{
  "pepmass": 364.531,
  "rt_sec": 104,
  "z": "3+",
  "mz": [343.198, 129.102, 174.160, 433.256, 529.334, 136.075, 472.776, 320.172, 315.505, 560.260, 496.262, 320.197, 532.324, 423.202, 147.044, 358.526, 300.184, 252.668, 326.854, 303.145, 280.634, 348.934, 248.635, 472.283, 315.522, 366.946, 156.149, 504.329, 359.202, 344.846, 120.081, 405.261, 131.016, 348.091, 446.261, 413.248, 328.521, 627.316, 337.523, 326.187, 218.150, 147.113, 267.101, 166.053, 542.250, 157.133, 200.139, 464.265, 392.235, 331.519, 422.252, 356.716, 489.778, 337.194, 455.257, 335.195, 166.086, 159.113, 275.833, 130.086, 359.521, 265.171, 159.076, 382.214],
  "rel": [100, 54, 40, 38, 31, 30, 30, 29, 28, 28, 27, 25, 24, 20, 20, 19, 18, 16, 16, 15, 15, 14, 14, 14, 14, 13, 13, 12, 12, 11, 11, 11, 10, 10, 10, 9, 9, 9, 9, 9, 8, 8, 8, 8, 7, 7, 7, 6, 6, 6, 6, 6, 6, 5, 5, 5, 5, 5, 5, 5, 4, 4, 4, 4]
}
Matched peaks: 166.053 y1+ +M[Oxidation], 267.101 y2+ +T, 423.202 y3+ +R, 560.260 y4+ +H, 280.634 y4++, 320.172 b2+ +YR, 433.256 b3+ +L, 532.324 b4+ +V, 335.195 b5++ +H, 413.248 b6++ +R, 359.202 y3-CH4SO+, 496.262 y4-CH4SO+, 542.250 y4-H2O+, 248.635 y4-CH4SO++, 303.145 b2-NH3+, 326.187 b5-H2O++, 455.257 b7-NH3++, 405.261 a3+, 504.329 a4+, 343.198 p-CH4SO+++, 358.526 p-H2O+++, 136.075 Y immonium
Proposed sequence: YRLVHRTM[Oxidation]
Reliability: 0.99
Modifications: oxidation on M8 | Chemical formula: C47H78N16O12S | Explained intensity: 46% | Cleavages seen: 6 of 7

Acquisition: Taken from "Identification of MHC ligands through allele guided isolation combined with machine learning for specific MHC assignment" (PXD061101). Sample origin: Homo sapiens. Experimental condition: strain: LP-1; material: cell line MHC class I immunopeptides; extract: 35% acetonitrile C18 elution. No enzymatic digestion preceded the measurement of these peptides. Spectra were acquired by HCD fragmentation; the instrument was Q Exactive.